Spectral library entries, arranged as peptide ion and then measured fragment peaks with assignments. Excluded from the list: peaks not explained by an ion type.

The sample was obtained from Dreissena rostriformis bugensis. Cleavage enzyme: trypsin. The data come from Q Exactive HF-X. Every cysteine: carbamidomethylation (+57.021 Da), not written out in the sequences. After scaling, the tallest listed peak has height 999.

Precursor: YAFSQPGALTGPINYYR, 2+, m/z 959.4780
1) 101.071 -> 63 <imm Q>
2) 120.081 -> 241 <imm F>
3) 136.076 -> 152 <imm Y>
4) 175.119 -> 95 <y1>
5) 207.113 -> 122 <a2>
6) 226.118 -> 109 <internal QP>
7) 228.135 -> 48 <internal IN>
8) 235.108 -> 320 <b2>
9) 363.166 -> 84 <internal FSQ>
10) 382.175 -> 108 <b3>
11) 451.198 -> 63 <b4-H2O>
12) 469.212 -> 42 <b4>
13) 661.349 -> 95 <y12++>
14) 716.367 -> 71 <y13-H2O++>
15) 825.414 -> 91 <y6>
16) 882.452 -> 199 <y7>
17) 983.497 -> 193 <y8>
18) 1096.575 -> 128 <y9>
19) 1167.606 -> 77 <y10>
20) 1224.620 -> 108 <y11>
21) 1304.640 -> 80 <y12-NH3>
22) 1321.692 -> 999 <y12>
Confidence: very high

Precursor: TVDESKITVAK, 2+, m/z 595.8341
1) 102.056 -> 66 <imm E>
2) 129.102 -> 706 <y1-H2O>
3) 130.087 -> 162 <y1-NH3>
4) 147.113 -> 318 <y1>
5) 173.129 -> 999 <a2>
6) 201.123 -> 262 <b2>
7) 218.151 -> 120 <y2>
8) 316.153 -> 71 <b3>
9) 418.266 -> 93 <y4>
10) 495.779 -> 125 <y9++>
11) 531.352 -> 69 <y5>
12) 586.835 -> 132 <parent-H2O++>
13) 746.474 -> 106 <y7>
14) 773.405 -> 101 <b7>
15) 858.500 -> 128 <y8-NH3>
16) 875.512 -> 66 <y8>
17) 990.550 -> 394 <y9>
Confidence: very high

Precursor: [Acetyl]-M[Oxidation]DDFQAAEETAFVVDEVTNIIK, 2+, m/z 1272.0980
1) 120.081 -> 107 <imm F>
2) 147.113 -> 94 <y1>
3) 190.053 -> 632 <b1>
4) 200.104 -> 40 <internal QA>
5) 260.197 -> 115 <y2>
6) 271.140 -> 46 <internal QAA>
7) 276.134 -> 101 <internal FQ>
8) 305.079 -> 46 <b2>
9) 329.183 -> 49 <internal TNI>
10) 344.147 -> 33 <internal VDE>
11) 347.170 -> 50 <internal FQA>
12) 373.281 -> 47 <y3>
13) 378.131 -> 96 <internal DDF>
14) 420.107 -> 705 <b3>
15) 443.213 -> 31 <internal VVDE>
16) 487.324 -> 83 <y4>
17) 506.188 -> 149 <internal DDFQ>
18) 539.184 -> 106 <a4>
19) 567.176 -> 458 <b4>
20) 588.370 -> 174 <y5>
21) 677.222 -> 119 <b5-H2O>
22) 687.440 -> 65 <y6>
23) 695.234 -> 216 <b5>
24) 702.274 -> 83 <b6-CH4SO>
25) 748.253 -> 110 <b6-H2O>
26) 766.269 -> 999 <b6>
27) 816.485 -> 96 <y7>
28) 837.305 -> 179 <b7>
29) 931.509 -> 239 <y8>
30) 966.341 -> 40 <b8>
31) 1030.577 -> 243 <y9>
32) 1129.647 -> 179 <y10>
33) 1276.717 -> 200 <y11>
34) 1347.744 -> 87 <y12>
35) 1348.747 -> 90 <y12 isotope>
36) 1448.797 -> 128 <y13>
37) 1577.833 -> 90 <y14>
38) 1777.919 -> 71 <y16>
39) 1848.971 -> 36 <y17>
Confidence: very high

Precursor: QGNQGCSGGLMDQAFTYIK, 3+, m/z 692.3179
1) 101.071 -> 115 <a1>
2) 104.053 -> 310 <imm M>
3) 120.081 -> 297 <imm F>
4) 129.102 -> 999 <y1-H2O>
5) 130.087 -> 158 <y1-NH3>
6) 136.076 -> 325 <imm Y>
7) 147.113 -> 359 <y1>
8) 186.088 -> 160 <b2>
9) 260.197 -> 147 <y2>
10) 423.260 -> 139 <y3>
11) 468.183 -> 104 <b5-NH3>
12) 524.309 -> 215 <y4>
13) 671.373 -> 163 <y5>
14) 742.416 -> 209 <y6>
15) 828.307 -> 93 <b9-H2O>
16) 829.294 -> 114 <b9-NH3>
17) 846.315 -> 186 <b9>
18) 853.443 -> 126 <y7-NH3>
19) 870.467 -> 226 <y7>
20) 985.498 -> 259 <y8>
21) 1116.544 -> 132 <y9>
Confidence: very high

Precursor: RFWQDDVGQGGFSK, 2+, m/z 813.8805
1) 120.081 -> 362 <imm F>
2) 129.102 -> 736 <y1-H2O>
3) 130.086 -> 222 <y1-NH3>
4) 147.113 -> 380 <y1>
5) 159.092 -> 188 <imm W>
6) 234.146 -> 409 <y2>
7) 381.215 -> 205 <y3>
8) 420.228 -> 283 <y4-H2O>
9) 495.256 -> 306 <y5>
10) 600.310 -> 999 <b4-H2O>
11) 680.333 -> 189 <y7>
12) 733.340 -> 243 <b5>
13) 779.407 -> 166 <y8>
14) 804.879 -> 204 <parent-H2O++>
15) 805.373 -> 490 <parent-NH3++>
16) 848.367 -> 536 <b6>
17) 947.440 -> 233 <b7>
18) 1004.456 -> 209 <b8>
19) 1009.472 -> 140 <y10>
20) 1132.517 -> 200 <b9>
21) 1246.559 -> 270 <b11>
Confidence: high